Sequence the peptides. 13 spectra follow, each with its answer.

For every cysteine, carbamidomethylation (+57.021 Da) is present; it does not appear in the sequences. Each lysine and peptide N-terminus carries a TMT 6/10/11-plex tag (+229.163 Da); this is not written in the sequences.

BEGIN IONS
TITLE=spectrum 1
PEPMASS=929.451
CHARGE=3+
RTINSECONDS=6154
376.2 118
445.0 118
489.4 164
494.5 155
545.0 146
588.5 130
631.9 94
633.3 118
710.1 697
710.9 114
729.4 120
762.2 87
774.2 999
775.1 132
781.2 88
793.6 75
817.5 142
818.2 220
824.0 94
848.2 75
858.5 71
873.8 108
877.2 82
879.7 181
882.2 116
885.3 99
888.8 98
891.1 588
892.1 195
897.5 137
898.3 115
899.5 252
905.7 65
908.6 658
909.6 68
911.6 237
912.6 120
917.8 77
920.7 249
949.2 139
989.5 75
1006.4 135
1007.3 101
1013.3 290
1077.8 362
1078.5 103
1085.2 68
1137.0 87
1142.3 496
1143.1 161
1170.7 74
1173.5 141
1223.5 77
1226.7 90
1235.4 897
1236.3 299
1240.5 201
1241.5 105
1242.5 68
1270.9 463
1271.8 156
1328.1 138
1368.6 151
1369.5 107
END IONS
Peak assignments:
633.3  y6
762.2  y7 +E
1006.4  y9 +DE
1240.5  y11 +SF
1368.6  y12 +Q
445.0  b4^2+
494.5  b5^2+ +V
545.0  b6^2+ +T
588.5  b7^2+ +S
631.9  b8^2+ +S
710.1  b10^2+ +GV
774.2  b11^2+ +Q
817.5  b12^2+ +S
1013.3  b15^2+ +FDE
1077.8  b16^2+ +E
1142.3  b17^2+ +E
1170.7  b18^2+ +G
1235.4  b19^2+ +E
1270.9  b20^2+ +A
1328.1  b21^2+ +N
989.5  y9-NH3
1223.5  y11-NH3
882.2  b13-H2O^2+
891.1  b13^2+ or y8
1007.3  y9 13C
1241.5  y11 13C
1369.5  y12 13C
Sequences that fit:
* KVSDVTSSGVQSFDEEEGEANN: 0.99
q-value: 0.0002

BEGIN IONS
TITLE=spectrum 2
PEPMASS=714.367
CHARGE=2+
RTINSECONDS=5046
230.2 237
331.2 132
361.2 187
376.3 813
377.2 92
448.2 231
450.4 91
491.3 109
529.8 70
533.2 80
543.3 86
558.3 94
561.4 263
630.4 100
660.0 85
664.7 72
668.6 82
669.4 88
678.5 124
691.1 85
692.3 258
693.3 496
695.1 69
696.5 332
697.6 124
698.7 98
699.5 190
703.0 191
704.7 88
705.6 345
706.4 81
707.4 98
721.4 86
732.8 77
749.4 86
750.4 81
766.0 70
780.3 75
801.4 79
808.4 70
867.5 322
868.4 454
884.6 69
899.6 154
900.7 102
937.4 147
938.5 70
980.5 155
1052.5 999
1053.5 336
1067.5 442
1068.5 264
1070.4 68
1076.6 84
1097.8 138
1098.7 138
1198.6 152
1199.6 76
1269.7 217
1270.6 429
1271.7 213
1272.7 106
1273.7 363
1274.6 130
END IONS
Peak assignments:
376.3  y1 +K
491.3  y2 +D
707.4  y4 +SE
867.5  y5 +C
980.5  y6 +I
1067.5  y7 +S
361.2  b1 +M
448.2  b2 +S
561.4  b3 +I
721.4  b4 +C
808.4  b5 +S
937.4  b6 +E
1052.5  b7 +D
543.3  b3-H2O
533.2  a3
705.6  parent-H2O^2+
377.2  y1 13C
938.5  b6 13C
1053.5  b7 13C
1068.5  y7 13C
Sequences that fit:
* MSICSEDK: 0.99
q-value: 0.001

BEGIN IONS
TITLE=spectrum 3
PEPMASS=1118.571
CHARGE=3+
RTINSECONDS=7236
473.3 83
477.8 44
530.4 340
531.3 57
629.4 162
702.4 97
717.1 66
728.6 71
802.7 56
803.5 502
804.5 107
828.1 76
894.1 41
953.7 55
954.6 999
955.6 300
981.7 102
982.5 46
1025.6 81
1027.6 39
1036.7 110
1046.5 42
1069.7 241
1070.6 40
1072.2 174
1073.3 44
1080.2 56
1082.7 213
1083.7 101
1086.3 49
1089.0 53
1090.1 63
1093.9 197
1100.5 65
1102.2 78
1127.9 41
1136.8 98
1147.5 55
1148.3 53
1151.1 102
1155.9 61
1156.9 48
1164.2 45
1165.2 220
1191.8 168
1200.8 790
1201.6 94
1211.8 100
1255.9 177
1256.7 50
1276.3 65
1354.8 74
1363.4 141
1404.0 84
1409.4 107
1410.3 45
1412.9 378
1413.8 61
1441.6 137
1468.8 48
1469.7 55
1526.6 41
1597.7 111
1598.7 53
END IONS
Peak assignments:
473.3  y2 +PK
530.4  y3 +G
629.4  y4 +V
728.6  y5 +V
954.6  y7 +PE
477.8  y7^2+
1025.6  y8 +A
1082.7  y9 +G
1211.8  y10 +E
1468.8  y13 +DAA
1276.3  y23^2+
702.4  b5
803.5  b6 +T
1354.8  b11
894.1  b15^2+
1036.7  b18^2+ +VDA
1072.2  b19^2+ +A
1136.8  b20^2+ +E
1165.2  b21^2+ +G
1200.8  b22^2+ +A
1363.4  b25^2+ +PEV
1412.9  b26^2+ +V
1027.6  b18-H2O^2+
1191.8  b22-H2O^2+
1404.0  b26-H2O^2+
1441.6  b27^2+ or b12
531.3  y3 13C
804.5  b6 13C
955.6  y7 13C
1083.7  y9 13C
Sequences that fit:
* TGSVQTPPDLESSEEVDAAEGAPEVVGPK: 0.90
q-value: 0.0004

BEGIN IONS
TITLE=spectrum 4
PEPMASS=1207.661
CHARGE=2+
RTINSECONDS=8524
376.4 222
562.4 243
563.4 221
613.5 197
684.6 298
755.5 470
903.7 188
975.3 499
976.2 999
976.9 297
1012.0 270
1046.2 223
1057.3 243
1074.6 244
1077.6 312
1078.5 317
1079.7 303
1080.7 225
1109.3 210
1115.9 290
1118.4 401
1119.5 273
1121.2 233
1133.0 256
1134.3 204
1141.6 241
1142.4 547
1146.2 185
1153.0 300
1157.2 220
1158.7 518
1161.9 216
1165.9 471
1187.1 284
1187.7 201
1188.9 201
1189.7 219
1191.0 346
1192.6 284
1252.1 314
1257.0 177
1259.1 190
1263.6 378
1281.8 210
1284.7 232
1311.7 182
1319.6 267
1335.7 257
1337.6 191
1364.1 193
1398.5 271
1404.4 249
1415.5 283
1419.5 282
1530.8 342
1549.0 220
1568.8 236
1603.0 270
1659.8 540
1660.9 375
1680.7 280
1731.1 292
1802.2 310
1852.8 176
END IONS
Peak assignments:
376.4  y1 +K
562.4  y2 +W
1192.6  y7
1263.6  y8 +A
1603.0  y11 +PEL
1659.8  y12 +G
1731.1  y13 +A
1802.2  y14 +A
613.5  b5
684.6  b6 +A
755.5  b7 +A
1852.8  b17
1660.9  y12 13C
Sequences that fit:
* ALGAAAAGPELAELQEMWK: 0.95
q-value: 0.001

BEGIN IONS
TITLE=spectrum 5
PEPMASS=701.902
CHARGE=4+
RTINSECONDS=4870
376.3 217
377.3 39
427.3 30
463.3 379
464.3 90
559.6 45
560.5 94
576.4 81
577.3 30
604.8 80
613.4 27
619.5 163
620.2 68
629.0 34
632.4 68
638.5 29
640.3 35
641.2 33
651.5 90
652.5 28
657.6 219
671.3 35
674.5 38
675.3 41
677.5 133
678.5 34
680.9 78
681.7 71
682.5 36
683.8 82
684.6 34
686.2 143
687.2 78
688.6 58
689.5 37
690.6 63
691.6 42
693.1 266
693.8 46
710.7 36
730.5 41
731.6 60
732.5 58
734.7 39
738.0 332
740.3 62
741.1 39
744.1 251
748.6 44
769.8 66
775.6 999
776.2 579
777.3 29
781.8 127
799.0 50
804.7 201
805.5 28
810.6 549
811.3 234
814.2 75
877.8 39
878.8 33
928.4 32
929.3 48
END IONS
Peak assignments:
376.3  y1 +K
463.3  y2 +S
576.4  y3 +L
677.5  y4 +T
748.6  y5 +A
799.0  y14^2+
604.8  b8^2+
730.5  y5-H2O
377.3  y1 13C
464.3  y2 13C
577.3  y3 13C
678.5  y4 13C
Sequences that fit:
* KPPPATGTATVM(+15.99)QTGGSATLSK: 0.99
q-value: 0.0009

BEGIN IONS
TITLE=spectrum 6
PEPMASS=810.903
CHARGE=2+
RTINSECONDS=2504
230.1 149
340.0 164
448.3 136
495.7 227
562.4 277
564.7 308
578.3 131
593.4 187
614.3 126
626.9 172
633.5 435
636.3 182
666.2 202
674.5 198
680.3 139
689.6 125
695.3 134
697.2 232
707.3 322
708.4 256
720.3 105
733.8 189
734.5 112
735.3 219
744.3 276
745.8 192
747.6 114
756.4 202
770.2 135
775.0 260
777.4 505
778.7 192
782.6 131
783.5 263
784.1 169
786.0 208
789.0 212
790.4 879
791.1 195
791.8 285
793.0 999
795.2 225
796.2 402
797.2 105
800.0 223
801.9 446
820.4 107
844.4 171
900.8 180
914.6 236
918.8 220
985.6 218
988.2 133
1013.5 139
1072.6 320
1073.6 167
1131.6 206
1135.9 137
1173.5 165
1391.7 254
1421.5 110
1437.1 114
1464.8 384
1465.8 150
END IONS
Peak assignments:
562.4  y5
633.5  y6 +A
777.4  y8 +GS
914.6  y9 +H
985.6  y10 +A
1072.6  y11 +S
448.3  b2 +SM
707.3  b5 +TSA
844.4  b6 +H
801.9  parent-H2O^2+
1073.6  y11 13C
Sequences that fit:
* SMTSAHGSASVNSR: 0.99
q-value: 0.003

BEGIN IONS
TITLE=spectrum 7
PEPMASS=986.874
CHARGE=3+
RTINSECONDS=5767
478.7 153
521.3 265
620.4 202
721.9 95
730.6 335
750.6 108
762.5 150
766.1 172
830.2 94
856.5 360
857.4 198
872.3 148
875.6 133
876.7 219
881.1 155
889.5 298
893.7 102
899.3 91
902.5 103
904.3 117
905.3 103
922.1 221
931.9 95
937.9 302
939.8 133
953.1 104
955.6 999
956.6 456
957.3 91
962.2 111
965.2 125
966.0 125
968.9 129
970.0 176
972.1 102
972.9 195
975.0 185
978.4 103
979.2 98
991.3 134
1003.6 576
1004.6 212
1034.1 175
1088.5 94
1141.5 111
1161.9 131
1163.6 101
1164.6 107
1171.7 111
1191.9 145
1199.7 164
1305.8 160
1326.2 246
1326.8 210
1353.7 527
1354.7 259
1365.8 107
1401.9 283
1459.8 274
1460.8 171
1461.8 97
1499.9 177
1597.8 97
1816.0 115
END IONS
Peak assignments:
1459.8  y11
730.6  y11^2+
766.1  y12^2+ +A
830.2  y13^2+ +Q
762.5  b6
875.6  b7 +I
1003.6  b8 +Q
1199.7  b10 +PV
1499.9  b13 +TQA
750.6  b13^2+
991.3  b18^2+
978.4  y6 or y16^2+
1163.6  y8 or b21^2+
1004.6  b8 13C
1460.8  y11 13C
Sequences that fit:
* TVTSGSIQPVTQAPQAGQMVDTKR: 0.90
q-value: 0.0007

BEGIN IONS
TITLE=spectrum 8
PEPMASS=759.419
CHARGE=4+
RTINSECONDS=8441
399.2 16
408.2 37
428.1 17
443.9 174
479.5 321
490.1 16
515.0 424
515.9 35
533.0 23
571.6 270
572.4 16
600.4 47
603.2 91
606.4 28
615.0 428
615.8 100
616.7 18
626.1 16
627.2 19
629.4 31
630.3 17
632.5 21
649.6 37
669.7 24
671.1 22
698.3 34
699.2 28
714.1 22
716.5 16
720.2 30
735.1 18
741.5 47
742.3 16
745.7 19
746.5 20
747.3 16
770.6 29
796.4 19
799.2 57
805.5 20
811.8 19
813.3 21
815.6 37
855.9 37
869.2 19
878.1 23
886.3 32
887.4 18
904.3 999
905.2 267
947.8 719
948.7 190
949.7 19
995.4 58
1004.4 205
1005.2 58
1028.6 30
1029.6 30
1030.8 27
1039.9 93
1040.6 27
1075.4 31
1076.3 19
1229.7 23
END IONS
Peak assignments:
649.6  y10^2+
714.1  y11^2+ +E
770.6  y12^2+ +I
799.2  y13^2+ +G
904.3  y15^2+ +PL
603.2  y15^3+
947.8  y16^2+ +S
1004.4  y17^2+ +L
1039.9  y18^2+ +A
1075.4  y19^2+ +A
629.4  b4
815.6  b6 +SV
443.9  b7^2+ +A
479.5  b8^2+ +A
1028.6  b9 +A
515.0  b9^2+
571.6  b10^2+ +L
615.0  b11^2+ +S
720.2  b13^2+ +PL
Sequences that fit:
* NVGESVAAALSPLGIEVDIDVEHGGK: 0.99
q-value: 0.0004

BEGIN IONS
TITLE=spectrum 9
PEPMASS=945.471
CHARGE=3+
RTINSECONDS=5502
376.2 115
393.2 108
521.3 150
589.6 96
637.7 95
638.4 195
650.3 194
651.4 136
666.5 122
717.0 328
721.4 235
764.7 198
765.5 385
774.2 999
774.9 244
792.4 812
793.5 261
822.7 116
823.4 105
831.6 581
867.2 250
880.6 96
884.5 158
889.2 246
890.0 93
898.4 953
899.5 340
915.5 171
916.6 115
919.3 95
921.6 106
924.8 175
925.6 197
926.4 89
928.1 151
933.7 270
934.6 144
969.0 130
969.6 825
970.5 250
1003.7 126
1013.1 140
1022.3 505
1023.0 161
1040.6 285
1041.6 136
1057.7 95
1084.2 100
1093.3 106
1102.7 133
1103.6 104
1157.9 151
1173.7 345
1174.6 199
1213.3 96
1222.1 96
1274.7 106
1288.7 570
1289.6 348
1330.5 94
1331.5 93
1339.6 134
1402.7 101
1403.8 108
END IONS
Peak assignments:
376.2  y1 +K
898.4  y6
969.6  y7 +A
1040.6  y8 +A
589.6  y9^2+ +H
1274.7  y10 +P
666.5  y11^2+ +G
717.0  y12^2+ +T
774.2  y13^2+ +N
393.2  b1 +Y
521.3  b2 +Q
650.3  b3 +E
721.4  b4 +A
792.4  b5 +A
1102.7  b8 +PNV
1173.7  b9 +A
899.5  y6 13C
970.5  y7 13C
1041.6  y8 13C
1103.6  b8 13C
1174.6  b9 13C
Sequences that fit:
* YQEAAPNVANNTGPHAASCFGAK isolated at M+1: 0.90

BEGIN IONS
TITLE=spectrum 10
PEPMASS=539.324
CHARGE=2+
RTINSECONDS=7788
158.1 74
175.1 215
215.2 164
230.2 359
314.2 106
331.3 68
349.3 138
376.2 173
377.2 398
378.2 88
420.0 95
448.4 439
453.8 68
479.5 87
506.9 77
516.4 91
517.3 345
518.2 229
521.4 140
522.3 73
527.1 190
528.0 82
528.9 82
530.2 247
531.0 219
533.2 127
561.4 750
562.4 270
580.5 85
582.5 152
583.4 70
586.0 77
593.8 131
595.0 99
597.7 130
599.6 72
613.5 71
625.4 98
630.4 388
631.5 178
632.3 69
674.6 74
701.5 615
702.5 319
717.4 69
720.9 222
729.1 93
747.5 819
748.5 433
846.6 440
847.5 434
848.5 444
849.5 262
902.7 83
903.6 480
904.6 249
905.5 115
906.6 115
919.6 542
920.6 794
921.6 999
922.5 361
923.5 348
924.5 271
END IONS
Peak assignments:
175.1  y1 +R
331.3  y3 +VG
517.3  y4 +W
630.4  y5 +L
701.5  y6 +A
377.2  b1 +F
448.4  b2 +A
561.4  b3 +L
747.5  b4 +W
846.6  b5 +V
903.6  b6 +G
158.1  y1-NH3
215.2  y2-NH3
613.5  y5-NH3
349.3  a1
378.2  b1 13C
562.4  b3 13C
631.5  y5 13C
702.5  y6 13C
748.5  b4 13C
904.6  b6 13C
Sequences that fit:
* FALWVGR: 0.99
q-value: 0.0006

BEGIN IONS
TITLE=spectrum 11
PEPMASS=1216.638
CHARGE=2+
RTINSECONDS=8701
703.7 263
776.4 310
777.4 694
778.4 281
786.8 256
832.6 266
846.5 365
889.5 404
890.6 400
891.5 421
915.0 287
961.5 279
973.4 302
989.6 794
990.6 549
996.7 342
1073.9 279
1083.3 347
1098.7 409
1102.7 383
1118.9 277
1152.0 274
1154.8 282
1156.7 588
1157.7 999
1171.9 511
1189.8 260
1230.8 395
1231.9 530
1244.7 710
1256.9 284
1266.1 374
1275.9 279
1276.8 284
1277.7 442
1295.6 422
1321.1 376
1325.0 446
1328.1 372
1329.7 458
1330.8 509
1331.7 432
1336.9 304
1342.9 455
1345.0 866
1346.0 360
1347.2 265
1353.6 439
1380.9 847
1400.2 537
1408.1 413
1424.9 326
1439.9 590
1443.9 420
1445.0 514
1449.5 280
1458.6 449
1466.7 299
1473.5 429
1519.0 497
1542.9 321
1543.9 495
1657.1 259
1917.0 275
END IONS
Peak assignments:
889.5  y8
1156.7  y11 +PVA
1330.8  y13 +SS
1443.9  y14 +L
1542.9  y15 +V
777.4  b4
989.6  b6 +LV
1102.7  b7 +L
1189.8  b8 +S
1276.8  b9 +S
1543.9  b12 +PVA
961.5  a6
778.4  b4 13C
990.6  b6 13C
1331.7  y13 13C
Sequences that fit:
* CLCNLVLSSPVAQMLAAEAR: 0.90
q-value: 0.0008

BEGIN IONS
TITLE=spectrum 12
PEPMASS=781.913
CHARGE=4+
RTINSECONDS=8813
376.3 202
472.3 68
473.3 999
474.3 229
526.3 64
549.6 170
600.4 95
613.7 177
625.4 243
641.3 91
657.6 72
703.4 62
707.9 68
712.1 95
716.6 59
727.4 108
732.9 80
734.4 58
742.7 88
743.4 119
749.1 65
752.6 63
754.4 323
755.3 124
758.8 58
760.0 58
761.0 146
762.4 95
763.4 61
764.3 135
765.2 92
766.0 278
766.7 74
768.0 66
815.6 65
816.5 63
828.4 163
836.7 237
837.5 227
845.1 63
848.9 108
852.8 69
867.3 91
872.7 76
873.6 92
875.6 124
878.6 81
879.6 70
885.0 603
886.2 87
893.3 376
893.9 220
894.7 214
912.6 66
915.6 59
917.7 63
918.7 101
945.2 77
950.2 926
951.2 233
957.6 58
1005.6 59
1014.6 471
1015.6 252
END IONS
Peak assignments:
376.3  y1 +K
473.3  y2 +P
549.6  y8^2+
600.4  b4
957.6  b7 +PEM
893.3  b14^2+
950.2  b15^2+ +L
1014.6  b16^2+ +E
474.3  y2 13C
Sequences that fit:
* SSPVPEMLEESQELLEPVVDDVPK: 0.90
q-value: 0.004

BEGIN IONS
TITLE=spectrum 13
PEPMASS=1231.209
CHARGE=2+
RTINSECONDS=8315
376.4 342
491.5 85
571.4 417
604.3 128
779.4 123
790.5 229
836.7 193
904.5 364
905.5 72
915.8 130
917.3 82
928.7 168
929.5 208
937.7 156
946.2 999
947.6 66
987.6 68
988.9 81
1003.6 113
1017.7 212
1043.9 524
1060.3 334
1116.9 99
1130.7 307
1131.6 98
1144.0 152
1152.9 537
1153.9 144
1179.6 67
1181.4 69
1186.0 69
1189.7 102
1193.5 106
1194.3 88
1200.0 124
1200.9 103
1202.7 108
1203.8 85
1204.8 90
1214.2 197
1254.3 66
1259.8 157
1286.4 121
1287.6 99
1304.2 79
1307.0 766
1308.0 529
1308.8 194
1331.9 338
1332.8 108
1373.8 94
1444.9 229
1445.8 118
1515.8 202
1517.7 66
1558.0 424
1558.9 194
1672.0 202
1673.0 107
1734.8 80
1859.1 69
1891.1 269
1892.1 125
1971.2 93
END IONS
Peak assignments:
376.4  y1 +K
491.5  y2 +D
604.3  y3 +L
790.5  y4 +W
904.5  y5 +N
1017.7  y6 +I
1130.7  y7 +I
1259.8  y8 +E
1373.8  y9 +N
1891.1  y11 +KC
946.2  y11^2+
1003.6  y12^2+ +D
1060.3  y13^2+ +L
571.4  b3 +ILD
928.7  b4 +K
1202.7  b6 +CN
1331.9  b7 +E
1444.9  b8 +I
1558.0  b9 +I
1672.0  b10 +N
836.7  b10^2+
929.5  b11^2+ +W
1971.2  b12 +L
1043.9  b13^2+ +D
1515.8  y10-H2O
905.5  y5 13C
1131.6  y7 13C
1203.8  b6 13C
1332.8  b7 13C
1445.8  b8 13C
1558.9  b9 13C
1673.0  b10 13C
1892.1  y11 13C
Sequences that fit:
* ILDKCNEIINWLDK: 0.99
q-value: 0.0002

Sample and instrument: Derived from Homo sapiens. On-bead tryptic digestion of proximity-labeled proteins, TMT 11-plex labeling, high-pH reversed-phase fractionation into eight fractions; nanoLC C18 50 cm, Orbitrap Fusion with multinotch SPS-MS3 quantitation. Protease: trypsin. The fragmentation method was CID, and the measurements were made on Orbitrap Fusion. MS2 resolution: low (0.5 m/z tolerance).